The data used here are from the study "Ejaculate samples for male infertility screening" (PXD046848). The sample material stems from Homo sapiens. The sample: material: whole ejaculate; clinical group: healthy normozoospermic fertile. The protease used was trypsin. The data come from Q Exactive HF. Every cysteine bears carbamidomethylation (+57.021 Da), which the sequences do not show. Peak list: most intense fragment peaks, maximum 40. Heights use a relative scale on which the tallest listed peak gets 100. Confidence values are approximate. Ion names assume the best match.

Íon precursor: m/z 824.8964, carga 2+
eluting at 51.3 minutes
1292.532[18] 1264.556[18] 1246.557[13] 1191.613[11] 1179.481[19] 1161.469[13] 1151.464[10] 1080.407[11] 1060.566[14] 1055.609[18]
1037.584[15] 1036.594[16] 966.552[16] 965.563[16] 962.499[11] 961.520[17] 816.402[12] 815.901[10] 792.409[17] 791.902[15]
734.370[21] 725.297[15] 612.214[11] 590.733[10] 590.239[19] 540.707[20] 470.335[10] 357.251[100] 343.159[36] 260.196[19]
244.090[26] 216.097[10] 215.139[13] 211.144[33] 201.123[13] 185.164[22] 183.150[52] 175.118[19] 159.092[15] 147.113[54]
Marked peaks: no ion series assigned
Interpretation: no reliable match
Neutral mass: 1647.778 Da